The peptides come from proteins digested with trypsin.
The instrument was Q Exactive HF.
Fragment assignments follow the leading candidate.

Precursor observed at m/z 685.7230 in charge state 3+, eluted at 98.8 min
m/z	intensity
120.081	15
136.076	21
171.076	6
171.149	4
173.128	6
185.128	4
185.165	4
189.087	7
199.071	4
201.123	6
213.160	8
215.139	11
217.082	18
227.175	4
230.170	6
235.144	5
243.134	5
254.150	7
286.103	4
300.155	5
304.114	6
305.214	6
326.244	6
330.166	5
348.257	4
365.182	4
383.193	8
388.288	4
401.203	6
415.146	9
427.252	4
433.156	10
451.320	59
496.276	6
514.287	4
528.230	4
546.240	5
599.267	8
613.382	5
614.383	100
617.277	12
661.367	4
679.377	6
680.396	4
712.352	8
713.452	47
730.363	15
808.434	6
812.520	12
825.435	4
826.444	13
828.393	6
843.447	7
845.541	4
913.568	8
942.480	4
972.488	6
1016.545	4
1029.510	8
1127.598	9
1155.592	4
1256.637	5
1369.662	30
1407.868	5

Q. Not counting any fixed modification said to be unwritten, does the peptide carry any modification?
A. Yes. Present: a TMTpro tag on K16.

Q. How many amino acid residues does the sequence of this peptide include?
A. Its length is 16 residues.

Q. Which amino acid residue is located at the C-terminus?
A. The residue is lysine (K).

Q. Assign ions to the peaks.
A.
| m/z | ion |
|---|---|
| 614.383 | y2 |
| 451.320 | y1 |
| 713.452 | y3 |
| 136.076 | Imm-Y |
| 217.082 | b2 |
| 730.363 | b7 |
| 812.520 | y4 |
| 617.277 | b6 |
| 215.139 | internal LT |
| 433.156 | b4 |
| 415.146 | b4-H2O |
| 913.568 | y5 |
| 712.352 | b7-H2O |
| 599.267 | b6-H2O |
| 1029.510 | b10 |
| 843.447 | b8 |
| 189.087 | a2 |
| 201.123 | internal TV |
| 305.214 | whole tag |
| 173.128 | internal TV-CO |
| 401.203 | internal SEIA |
| 304.114 | b3 |
| 972.488 | b9 |
| 546.240 | b5 |
| 330.166 | internal SEI |
| 243.134 | internal EI |
| 300.155 | internal LEG |
| 286.103 | b3-H2O |
| 427.252 | internal EIAL |
| 227.175 | internal LL |
| 185.128 | internal IA |
| 528.230 | b5-H2O |
| 825.435 | b8-H2O |
| 199.071 | b2-H2O |

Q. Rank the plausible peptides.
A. TDSEIALLEGLTVVYK[+304.2071]
Confidence: very high, 99%